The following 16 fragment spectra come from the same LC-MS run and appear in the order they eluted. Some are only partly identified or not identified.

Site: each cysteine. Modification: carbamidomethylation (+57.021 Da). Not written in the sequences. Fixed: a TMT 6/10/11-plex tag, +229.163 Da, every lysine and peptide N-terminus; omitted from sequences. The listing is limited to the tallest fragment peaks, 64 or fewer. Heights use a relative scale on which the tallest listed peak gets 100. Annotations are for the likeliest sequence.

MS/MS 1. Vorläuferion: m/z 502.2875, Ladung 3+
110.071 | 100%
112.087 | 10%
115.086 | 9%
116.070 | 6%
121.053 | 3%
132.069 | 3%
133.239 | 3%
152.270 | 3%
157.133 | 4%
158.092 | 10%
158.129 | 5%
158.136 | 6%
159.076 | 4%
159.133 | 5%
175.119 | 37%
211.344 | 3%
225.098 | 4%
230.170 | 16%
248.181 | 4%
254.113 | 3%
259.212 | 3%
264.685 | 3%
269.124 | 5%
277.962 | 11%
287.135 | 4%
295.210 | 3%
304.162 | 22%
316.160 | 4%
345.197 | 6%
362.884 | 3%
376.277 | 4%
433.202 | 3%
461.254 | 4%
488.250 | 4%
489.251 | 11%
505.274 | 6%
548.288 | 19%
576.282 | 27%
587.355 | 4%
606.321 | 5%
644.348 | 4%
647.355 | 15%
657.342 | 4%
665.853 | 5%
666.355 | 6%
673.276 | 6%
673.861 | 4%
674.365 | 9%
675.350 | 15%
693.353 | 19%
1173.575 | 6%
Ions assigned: nothing assigned
Peptide: no peptide assigned
Some peaks fit a peptide that may have been co-isolated: DGSSVHSTTASAR (3+), giving 175.119 (y1); 489.251 (b3); 505.274 (y5); 576.282 (b4); 606.321 (y6); 675.350 (b5); 693.353 (y7)

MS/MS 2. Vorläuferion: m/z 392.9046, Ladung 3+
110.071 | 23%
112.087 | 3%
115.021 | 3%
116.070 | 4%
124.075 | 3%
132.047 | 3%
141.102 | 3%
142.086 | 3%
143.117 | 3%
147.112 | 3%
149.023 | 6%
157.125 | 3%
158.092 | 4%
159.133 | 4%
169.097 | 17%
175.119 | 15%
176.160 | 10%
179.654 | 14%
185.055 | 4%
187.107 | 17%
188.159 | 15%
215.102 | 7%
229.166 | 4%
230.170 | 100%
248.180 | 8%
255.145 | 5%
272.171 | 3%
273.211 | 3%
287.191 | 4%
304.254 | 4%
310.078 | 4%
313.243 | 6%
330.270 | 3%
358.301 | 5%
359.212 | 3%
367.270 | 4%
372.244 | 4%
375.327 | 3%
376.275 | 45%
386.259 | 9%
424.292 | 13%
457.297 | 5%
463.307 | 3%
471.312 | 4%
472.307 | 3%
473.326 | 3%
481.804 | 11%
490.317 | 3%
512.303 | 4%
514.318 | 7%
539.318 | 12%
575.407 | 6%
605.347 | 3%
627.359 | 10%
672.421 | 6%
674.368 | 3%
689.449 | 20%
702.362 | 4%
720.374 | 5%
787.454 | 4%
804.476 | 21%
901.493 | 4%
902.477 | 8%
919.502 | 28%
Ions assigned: nothing assigned
Peptide: unidentified

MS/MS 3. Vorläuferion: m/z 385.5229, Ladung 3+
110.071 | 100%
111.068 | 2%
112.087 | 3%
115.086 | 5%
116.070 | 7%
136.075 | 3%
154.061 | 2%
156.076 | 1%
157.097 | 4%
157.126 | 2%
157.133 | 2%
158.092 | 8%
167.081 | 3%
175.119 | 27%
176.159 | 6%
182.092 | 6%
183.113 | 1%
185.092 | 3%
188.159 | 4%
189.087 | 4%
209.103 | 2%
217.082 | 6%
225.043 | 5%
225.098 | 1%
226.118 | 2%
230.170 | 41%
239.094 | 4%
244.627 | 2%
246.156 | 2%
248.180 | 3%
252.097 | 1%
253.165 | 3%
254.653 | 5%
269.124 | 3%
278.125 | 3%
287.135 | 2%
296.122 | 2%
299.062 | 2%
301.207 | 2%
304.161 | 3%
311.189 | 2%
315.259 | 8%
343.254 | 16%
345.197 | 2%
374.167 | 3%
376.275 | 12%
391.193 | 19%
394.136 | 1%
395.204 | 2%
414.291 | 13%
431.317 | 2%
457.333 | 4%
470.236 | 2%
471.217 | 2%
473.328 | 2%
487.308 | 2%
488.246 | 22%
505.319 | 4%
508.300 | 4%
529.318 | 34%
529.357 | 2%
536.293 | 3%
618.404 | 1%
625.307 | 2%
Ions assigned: nothing assigned
Peptide: none found

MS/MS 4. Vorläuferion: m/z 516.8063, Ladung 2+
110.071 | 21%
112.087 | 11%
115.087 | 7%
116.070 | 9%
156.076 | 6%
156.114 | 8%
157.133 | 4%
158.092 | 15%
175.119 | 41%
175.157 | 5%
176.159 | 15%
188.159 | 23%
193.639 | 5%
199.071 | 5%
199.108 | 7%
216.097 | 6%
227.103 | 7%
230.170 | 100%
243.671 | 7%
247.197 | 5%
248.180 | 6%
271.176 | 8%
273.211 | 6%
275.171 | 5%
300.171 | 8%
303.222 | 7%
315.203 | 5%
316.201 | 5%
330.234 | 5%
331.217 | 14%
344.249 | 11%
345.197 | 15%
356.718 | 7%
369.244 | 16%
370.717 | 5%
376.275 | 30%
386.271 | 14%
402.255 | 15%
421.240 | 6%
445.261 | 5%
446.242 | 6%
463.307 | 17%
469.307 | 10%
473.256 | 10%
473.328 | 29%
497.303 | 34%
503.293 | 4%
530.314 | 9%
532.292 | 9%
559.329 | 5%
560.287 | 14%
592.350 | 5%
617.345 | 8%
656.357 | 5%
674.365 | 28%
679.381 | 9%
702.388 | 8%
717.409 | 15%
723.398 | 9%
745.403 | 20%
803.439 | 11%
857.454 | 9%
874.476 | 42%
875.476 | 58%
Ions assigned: 112.087 (imm R-NH3); 158.092 (y1-NH3); 175.119 (y1); 216.097 (internal SGA); 230.170 (intact tag); 271.176 (y2-NH3); 303.222 (a1); 331.217 (b1); 402.255 (b2); 503.293 (y5); 530.314 (b3); 617.345 (b4); 656.357 (b5-H2O); 674.365 (b5); 702.388 (y7); 717.409 (a6); 745.403 (b6)
Peptide: TAQSGALR
ID confidence: 0.90

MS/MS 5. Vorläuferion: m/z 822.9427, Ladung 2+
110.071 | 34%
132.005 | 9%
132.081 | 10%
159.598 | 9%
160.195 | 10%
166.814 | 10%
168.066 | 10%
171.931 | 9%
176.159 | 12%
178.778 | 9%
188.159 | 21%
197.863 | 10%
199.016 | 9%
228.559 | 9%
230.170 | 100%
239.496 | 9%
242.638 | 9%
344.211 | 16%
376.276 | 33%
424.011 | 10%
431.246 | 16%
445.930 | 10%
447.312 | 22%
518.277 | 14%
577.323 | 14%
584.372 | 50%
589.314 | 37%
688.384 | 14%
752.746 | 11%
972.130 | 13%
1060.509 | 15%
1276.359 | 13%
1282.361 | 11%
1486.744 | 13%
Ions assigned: nothing assigned
Peptide: unidentified

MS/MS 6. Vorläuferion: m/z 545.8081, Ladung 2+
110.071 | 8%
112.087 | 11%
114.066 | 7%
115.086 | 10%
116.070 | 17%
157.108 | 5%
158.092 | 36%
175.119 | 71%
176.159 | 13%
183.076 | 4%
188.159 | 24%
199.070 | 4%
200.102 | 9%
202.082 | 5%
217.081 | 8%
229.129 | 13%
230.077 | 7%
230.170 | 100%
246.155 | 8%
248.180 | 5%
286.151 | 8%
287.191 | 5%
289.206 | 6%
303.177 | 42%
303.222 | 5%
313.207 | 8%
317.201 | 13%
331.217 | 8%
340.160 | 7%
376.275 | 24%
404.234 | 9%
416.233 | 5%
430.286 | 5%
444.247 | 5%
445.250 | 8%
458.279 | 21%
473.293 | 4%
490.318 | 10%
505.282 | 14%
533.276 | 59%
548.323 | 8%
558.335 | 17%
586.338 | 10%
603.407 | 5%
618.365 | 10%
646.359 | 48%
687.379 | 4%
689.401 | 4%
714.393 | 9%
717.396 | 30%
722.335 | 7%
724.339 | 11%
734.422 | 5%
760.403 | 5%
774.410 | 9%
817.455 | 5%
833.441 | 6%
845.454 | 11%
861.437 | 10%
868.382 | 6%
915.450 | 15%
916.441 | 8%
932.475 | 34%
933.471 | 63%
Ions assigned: 112.087 (imm R-NH3); 157.108 (y1-H2O); 158.092 (y1-NH3); 175.119 (y1); 229.129 (y2-NH3); 230.170 (intact tag); 246.155 (y2); 289.206 (a1); 317.201 (b1); 774.410 (y7); 817.455 (a6); 845.454 (b6)
Peptide: SQISAEAR
ID confidence: 0.80

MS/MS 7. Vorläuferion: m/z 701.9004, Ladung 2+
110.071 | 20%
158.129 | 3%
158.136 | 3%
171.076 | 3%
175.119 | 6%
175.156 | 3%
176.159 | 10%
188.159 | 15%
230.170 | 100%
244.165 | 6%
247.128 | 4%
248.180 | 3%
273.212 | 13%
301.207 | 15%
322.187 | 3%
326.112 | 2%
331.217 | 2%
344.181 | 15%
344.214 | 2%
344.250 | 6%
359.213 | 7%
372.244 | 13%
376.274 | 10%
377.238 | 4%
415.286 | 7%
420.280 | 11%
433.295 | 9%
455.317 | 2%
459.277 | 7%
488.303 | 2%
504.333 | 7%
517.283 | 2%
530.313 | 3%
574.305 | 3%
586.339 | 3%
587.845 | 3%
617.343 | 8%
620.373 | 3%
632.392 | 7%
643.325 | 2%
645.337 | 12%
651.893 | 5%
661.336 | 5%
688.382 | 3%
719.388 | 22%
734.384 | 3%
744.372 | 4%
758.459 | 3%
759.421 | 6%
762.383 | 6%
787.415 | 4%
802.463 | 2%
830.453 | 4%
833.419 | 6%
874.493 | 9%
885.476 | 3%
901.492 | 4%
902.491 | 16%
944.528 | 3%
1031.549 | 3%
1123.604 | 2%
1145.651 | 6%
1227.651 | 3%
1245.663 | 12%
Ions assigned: 175.119 (y1); 230.170 (intact tag); 331.217 (b1); 459.277 (b2); 574.305 (y4); 645.337 (y5); 758.459 (b5); 944.528 (b7)
Peptide: TQIVSADQRR
ID confidence: 0.60
Could also be: ASAAEQRRAGR selected as M+1, probability 0.10
The fragments do not clearly separate these candidates.

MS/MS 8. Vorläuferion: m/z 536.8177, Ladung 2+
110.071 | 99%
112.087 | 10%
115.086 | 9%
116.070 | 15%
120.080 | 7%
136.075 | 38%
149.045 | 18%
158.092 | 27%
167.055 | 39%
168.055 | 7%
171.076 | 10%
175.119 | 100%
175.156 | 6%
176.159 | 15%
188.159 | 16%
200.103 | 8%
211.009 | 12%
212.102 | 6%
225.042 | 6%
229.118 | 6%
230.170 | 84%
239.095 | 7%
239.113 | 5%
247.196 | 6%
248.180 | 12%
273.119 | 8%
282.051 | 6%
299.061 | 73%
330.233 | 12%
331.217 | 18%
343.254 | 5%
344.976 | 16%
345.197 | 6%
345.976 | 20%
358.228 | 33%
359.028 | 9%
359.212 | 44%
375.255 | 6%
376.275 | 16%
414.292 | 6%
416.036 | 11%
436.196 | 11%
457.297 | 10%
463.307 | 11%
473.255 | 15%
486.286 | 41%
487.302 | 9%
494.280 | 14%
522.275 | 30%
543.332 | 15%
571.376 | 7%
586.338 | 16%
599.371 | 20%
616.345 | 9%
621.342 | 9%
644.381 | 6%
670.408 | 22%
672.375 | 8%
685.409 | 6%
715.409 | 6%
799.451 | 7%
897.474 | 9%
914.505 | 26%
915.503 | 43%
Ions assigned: 112.087 (imm R-NH3); 158.092 (y1-NH3); 175.119 (y1); 230.170 (intact tag); 330.233 (a1); 358.228 (b1); 457.297 (b2); 487.302 (y4); 586.338 (b3); 616.345 (y5); 685.409 (b4); 715.409 (y6); 799.451 (b5)
Peptide: QVEVNVR
ID confidence: 0.90

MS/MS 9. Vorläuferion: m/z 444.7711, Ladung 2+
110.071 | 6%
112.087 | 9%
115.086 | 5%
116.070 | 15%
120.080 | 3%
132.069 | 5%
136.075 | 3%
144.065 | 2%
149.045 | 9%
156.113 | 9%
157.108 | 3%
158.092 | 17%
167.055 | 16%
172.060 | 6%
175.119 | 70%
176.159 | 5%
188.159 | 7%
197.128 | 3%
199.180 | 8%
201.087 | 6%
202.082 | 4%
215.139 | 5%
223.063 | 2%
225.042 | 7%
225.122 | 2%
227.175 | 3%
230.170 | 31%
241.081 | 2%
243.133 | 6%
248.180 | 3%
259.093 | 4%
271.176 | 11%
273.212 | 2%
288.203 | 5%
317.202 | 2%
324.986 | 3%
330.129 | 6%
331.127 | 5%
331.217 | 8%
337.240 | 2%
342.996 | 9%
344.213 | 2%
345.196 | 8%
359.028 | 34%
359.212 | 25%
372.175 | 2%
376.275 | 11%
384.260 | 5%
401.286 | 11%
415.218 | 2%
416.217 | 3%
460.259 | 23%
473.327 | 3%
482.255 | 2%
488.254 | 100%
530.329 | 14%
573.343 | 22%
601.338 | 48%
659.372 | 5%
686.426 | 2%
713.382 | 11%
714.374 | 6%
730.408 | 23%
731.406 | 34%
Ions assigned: nothing assigned
Peptide: no confident match

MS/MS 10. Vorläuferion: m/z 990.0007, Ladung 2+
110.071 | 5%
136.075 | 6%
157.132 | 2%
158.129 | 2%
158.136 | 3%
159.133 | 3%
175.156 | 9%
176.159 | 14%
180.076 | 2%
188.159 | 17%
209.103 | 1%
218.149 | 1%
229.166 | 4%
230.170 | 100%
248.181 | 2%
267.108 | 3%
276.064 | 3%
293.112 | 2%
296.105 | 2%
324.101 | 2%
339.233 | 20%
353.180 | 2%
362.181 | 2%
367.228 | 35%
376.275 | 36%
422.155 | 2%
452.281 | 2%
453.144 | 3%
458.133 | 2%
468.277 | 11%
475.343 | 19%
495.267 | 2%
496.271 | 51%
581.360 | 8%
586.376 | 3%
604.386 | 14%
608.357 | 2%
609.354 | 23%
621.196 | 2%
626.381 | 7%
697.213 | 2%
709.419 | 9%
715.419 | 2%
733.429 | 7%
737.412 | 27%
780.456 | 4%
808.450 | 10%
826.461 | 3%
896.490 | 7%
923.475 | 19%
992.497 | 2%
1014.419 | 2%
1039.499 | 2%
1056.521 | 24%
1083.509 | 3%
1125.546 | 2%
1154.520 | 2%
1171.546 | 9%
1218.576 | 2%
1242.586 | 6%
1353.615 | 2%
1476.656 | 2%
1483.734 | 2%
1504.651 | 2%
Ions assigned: nothing assigned
Peptide: no reliable match

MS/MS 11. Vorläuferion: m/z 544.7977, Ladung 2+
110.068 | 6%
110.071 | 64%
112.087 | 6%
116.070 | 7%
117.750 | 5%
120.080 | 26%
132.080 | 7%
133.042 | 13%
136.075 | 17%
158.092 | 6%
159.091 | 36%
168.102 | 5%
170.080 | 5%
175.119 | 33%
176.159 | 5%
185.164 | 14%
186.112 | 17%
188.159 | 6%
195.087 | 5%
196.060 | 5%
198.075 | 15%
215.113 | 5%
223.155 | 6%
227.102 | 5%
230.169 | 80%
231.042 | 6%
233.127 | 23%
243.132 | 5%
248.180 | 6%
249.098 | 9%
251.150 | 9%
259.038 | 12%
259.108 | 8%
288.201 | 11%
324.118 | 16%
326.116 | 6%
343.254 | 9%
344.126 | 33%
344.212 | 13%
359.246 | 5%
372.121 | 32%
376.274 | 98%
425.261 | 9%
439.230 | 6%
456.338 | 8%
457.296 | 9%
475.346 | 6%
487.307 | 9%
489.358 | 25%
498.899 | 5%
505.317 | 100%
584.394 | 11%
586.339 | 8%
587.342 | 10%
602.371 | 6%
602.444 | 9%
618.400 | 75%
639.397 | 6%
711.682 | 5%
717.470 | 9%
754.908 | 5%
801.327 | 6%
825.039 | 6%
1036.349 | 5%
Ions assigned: nothing assigned
Peptide: no reliable match

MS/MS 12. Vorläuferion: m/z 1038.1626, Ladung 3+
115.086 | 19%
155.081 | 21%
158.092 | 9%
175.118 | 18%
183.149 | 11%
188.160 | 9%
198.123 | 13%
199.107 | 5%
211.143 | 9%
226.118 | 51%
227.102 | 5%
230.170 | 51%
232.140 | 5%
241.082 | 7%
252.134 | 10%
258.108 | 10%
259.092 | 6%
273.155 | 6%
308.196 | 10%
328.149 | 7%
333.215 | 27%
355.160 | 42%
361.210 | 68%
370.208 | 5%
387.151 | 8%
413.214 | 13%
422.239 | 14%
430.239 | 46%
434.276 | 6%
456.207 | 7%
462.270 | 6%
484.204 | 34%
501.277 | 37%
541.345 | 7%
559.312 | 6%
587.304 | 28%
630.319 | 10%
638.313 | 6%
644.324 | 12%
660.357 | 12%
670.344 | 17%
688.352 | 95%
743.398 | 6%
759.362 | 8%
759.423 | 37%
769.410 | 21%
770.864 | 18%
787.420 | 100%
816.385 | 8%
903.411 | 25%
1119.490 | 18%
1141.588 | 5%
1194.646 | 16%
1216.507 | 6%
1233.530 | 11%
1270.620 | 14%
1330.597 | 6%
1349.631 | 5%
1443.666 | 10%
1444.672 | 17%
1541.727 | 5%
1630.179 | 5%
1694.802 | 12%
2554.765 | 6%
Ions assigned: nothing assigned
Peptide: no peptide assigned

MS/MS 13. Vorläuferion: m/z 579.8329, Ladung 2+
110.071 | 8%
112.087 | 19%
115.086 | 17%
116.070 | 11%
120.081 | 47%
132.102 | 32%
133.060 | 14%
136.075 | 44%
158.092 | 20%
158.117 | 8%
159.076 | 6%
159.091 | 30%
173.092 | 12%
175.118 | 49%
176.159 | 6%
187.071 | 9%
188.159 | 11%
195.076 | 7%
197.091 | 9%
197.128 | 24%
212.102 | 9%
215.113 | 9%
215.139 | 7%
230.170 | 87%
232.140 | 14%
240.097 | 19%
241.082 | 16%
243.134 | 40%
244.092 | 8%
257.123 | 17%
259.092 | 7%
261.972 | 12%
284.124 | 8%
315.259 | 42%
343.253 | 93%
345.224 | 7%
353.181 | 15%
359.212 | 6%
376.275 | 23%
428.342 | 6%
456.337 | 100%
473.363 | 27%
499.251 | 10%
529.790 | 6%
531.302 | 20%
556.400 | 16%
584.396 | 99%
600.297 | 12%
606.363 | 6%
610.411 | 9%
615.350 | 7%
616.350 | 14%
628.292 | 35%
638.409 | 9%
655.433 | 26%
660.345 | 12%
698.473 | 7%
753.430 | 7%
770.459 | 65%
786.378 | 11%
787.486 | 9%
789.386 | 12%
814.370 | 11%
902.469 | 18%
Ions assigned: 132.102 (y1); 230.170 (intact tag); 243.134 (y2-H2O); 315.259 (a1); 343.253 (b1); 428.342 (a2); 456.337 (b2); 556.400 (a3); 584.396 (b3); 638.409 (b4-NH3); 655.433 (b4); 753.430 (b5-NH3); 770.459 (b5)
Peptide: ILQADQEL
ID confidence: 0.80

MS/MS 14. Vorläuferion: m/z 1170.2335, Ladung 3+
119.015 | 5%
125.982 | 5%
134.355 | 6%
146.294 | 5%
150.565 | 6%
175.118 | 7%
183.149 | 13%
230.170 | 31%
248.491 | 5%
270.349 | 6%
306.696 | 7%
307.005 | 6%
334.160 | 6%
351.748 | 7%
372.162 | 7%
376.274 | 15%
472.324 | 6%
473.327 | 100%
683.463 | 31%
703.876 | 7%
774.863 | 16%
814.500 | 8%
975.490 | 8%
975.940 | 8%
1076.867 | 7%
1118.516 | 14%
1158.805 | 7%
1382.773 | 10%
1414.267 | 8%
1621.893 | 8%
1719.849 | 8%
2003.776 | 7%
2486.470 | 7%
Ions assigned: 230.170 (intact tag); 376.274 (y1); 473.327 (y2); 683.463 (y4); 774.863 (b11^2); 814.500 (y5); 1118.516 (b7)
Peptide: TREEEEDSTIEASDQVSDDTVEMPLPK
ID confidence: 0.60

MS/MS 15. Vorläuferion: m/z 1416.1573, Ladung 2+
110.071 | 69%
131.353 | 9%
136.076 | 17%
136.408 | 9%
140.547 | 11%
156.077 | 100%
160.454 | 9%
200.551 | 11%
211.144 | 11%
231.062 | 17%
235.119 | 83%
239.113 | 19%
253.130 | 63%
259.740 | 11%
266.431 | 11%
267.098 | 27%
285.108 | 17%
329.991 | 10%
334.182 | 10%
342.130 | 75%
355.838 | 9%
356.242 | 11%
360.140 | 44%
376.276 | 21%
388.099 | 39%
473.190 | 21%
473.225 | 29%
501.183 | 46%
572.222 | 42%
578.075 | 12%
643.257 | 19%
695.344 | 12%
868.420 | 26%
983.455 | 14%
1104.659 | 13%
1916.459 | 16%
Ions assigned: nothing assigned
Peptide: no peptide assigned

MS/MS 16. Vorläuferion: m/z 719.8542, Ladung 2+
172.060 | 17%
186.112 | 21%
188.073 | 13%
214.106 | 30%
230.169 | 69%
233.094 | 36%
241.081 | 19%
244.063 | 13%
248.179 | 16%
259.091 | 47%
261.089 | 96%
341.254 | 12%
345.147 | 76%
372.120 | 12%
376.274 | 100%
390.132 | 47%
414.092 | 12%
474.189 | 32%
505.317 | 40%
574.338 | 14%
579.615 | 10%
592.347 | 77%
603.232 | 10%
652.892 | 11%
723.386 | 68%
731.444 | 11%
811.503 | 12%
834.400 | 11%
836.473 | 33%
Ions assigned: nothing assigned
Peptide: no peptide assigned

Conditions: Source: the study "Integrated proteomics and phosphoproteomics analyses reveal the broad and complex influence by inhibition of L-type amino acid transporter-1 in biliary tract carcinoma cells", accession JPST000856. organism=Homo sapiens. Conditions of this sample: strain: KKU-100; material: biliary tract cancer cells; extract: whole proteome. Protease for the digest: trypsin. Spectrometer: Q Exactive.